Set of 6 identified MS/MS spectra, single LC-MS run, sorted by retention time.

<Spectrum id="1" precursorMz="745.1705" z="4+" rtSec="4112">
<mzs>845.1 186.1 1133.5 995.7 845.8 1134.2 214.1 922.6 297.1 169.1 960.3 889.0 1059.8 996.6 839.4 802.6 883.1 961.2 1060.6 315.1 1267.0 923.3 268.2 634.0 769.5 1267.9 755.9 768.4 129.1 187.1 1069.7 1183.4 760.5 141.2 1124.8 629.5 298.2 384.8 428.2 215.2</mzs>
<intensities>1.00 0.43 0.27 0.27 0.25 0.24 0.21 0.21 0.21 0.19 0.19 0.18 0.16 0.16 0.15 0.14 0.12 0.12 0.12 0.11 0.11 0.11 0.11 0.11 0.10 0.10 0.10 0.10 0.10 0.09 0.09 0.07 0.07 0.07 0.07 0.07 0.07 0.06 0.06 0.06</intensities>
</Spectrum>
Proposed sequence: NVTMPAVFKAPIRPDIVNFVHTNLRK - probable, 90%
Calculated monoisotopic mass: 2976.6484 Da | Bond coverage: 8 of 25 | Protein: Large ribosomal subunit protein uL4B (rpl4-b, P02385) | Organism: Xenopus laevis | Measured neutral mass: 2976.653 Da | Order not shown by the fragments: N1-V2, P5-V7, P11-V20, H21-K26
Labelled peaks: 768.4 [y6]; 384.8 [y6^2]; 960.3 [y16^2]; 995.7 [y17^2]; 1059.8 [y18^2]; 1133.5 [y19^2]; 755.9 [y19^3]; 1267.0 [y22^2]; 845.1 [y22^3]; 922.6 [y24^3]; 214.1 [b2]; 315.1 [b3]; 129.1 [y1-H2O]; 297.1 [b3-H2O]; 428.2 [b4-H2O]; 186.1 [a2]

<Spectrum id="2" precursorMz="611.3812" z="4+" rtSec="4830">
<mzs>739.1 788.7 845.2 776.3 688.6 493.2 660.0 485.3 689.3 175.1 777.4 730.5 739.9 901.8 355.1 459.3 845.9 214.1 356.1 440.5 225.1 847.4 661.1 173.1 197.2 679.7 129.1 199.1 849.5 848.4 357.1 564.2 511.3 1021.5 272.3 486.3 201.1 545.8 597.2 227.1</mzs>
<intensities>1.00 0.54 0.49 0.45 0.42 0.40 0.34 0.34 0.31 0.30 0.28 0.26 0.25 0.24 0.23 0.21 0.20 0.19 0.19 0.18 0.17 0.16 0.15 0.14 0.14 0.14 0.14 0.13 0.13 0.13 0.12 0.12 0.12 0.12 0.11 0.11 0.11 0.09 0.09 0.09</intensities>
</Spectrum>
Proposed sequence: QLQTGLLLVTGPLAINRIPLRR - probable, 90%
Calculated monoisotopic mass: 2441.4958 Da | Bond coverage: 7 of 21 | Protein: 60S ribosomal protein L6 (rpl6.L, A0A1L8I1W4) | Organism: Xenopus laevis | Measured neutral mass: 2441.496 Da | Order not shown by the fragments: Q1-L6, P12-R21
Labelled peaks: 175.1 [y1]; 660.0 [y11^2]; 440.5 [y11^3]; 688.6 [y12^2]; 459.3 [y12^3]; 739.1 [y13^2]; 493.2 [y13^3]; 788.7 [y14^2]; 845.2 [y15^2]; 901.8 [y16^2]; 225.1 [b2-NH3]; 511.3 [b5-NH3]; 849.5 [b8-H2O]; 214.1 [a2]

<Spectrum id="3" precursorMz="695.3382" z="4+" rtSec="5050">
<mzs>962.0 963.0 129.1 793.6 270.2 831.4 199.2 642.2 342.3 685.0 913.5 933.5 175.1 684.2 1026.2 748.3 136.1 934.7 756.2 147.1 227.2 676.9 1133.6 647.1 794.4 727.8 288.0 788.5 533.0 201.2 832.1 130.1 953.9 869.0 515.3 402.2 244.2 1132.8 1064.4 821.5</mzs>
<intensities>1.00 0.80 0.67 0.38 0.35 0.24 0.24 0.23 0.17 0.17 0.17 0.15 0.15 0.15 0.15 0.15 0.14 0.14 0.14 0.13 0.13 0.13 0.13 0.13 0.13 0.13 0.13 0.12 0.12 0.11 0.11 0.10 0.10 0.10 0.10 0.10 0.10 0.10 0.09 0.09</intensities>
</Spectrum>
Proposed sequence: SSILLDVKPWDDETDMGKLEECVR - confident, 99%
Calculated monoisotopic mass: 2777.3252 Da | Bond coverage: 8 of 23 | Measured neutral mass: 2777.324 Da | Order not shown by the fragments: S1-I3, L5-V7, W10-D15, G17-K18, L19-R24
Labelled peaks: 748.3 [y6]; 933.5 [y8]; 1064.4 [y9]; 533.0 [y9^2]; 913.5 [y15^2]; 962.0 [y16^2]; 1026.2 [y17^2]; 793.6 [y20^3]; 831.4 [y21^3]; 288.0 [b3]; 270.2 [b3-H2O]; 147.1 [a2]; 175.1 [y1 or b2]; 869.0 [y22^3 or b23^3]

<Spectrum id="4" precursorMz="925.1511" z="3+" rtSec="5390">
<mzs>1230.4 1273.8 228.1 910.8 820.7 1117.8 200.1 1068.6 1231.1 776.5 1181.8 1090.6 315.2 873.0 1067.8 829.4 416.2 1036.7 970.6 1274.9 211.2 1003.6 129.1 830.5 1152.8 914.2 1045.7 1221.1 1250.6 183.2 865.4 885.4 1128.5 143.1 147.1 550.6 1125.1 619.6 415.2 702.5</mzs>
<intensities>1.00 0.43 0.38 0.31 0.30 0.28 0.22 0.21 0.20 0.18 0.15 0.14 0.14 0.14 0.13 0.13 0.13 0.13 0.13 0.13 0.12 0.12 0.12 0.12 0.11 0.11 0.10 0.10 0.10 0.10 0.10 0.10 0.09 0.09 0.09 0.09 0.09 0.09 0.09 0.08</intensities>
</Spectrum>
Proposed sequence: NLSPGAVEADVRGISGVDLFGTSDAVVK - probable, 90%
Calculated monoisotopic mass: 2772.4294 Da | Bond coverage: 11 of 27 | Measured neutral mass: 2772.431 Da | Order not shown by the fragments: N1-L2, G5-A6, V7-E8, A9-D10, V11-G16, V17-D18, L19-F20, G21-D24, A25-V27
Labelled peaks: 147.1 [y1]; 416.2 [y4]; 776.5 [y8]; 1036.7 [y10]; 1250.6 [y12]; 910.8 [y18^2]; 1003.6 [y20^2]; 1117.8 [y22^2]; 1181.8 [y24^2]; 1230.4 [y25^2]; 820.7 [y25^3]; 1273.8 [y26^2]; 228.1 [b2]; 315.2 [b3]; 129.1 [y1-H2O]; 211.2 [b2-NH3]; 200.1 [a2]

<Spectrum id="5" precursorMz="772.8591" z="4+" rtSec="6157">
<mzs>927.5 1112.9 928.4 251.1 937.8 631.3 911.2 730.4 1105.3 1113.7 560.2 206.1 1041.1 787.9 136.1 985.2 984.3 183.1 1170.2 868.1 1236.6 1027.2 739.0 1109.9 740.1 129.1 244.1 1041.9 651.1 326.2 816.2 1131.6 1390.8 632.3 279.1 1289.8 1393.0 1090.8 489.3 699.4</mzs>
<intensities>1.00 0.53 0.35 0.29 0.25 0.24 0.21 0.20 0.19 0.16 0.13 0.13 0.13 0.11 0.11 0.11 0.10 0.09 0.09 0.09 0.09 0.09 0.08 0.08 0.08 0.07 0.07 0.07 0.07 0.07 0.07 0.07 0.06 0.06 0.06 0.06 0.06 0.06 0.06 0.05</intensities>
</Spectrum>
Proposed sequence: MFPIDFEKDDDTNFHMDFIVAASNLR - probable, 90%
Calculated monoisotopic mass: 3087.4106 Da | Bond coverage: 5 of 25 | Measured neutral mass: 3087.407 Da | Order not shown by the fragments: M1-F2, P3-H15, M16-I19, A22-R26
Labelled peaks: 560.2 [y5]; 631.3 [y6]; 730.4 [y7]; 1236.6 [y11]; 937.8 [y24^3]; 279.1 [b2]; 251.1 [a2]; 1041.1 [y18^2 or b17-H2O^2]; 632.3 [y6 M+1]

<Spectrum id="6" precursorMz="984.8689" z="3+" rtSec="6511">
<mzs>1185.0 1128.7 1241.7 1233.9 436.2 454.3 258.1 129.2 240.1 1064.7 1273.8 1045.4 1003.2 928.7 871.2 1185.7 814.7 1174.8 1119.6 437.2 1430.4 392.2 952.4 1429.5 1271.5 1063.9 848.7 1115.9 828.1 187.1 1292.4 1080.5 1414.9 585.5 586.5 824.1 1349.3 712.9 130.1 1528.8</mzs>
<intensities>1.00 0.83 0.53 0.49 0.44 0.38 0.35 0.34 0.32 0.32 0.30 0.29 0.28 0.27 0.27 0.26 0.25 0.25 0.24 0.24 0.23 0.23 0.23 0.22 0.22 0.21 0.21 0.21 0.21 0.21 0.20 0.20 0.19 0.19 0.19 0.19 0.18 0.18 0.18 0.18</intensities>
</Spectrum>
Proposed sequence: EQLTILENGVDIVVGTPGRIDDLISTGK - probable, 90%
Calculated monoisotopic mass: 2951.5815 Da | Bond coverage: 13 of 27 | Protein: ATP-dependent RNA helicase DDX1 (ddx1, A2VD92) | Organism: Xenopus laevis | Measured neutral mass: 2951.585 Da | Order not shown by the fragments: E1-Q2, L3-T4, L6-E7, N8-V10, G15-T16, G18-I20, D21-I24, S25-K28
Labelled peaks: 392.2 [y4]; 848.7 [y8]; 1174.8 [y11]; 1271.5 [y12]; 1429.5 [y14]; 1528.8 [y15]; 814.7 [y16^2]; 871.2 [y17^2]; 928.7 [y18^2]; 1063.9 [y21^2]; 1185.0 [y23^2]; 828.1 [y24^3]; 258.1 [b2]; 585.5 [b5]; 712.9 [b13^2]; 129.2 [y1-H2O]; 187.1 [y2-NH3]; 240.1 [b2-H2O]; 454.3 [b4-H2O]; 1080.5 [b10-NH3]; 1119.6 [y22-NH3^2 or y22-H2O^2]; 1430.4 [y14 M+1]

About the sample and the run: Organism(s): Xenopus laevis. The sample: material: egg extract; extract: biotinylated H3.3 N-terminal tail peptide pull-down, streptavidin beads. Cleaved with trypsin. Setup: Orbitrap Fusion, HCD. Fragment tolerance: 0.5 m/z.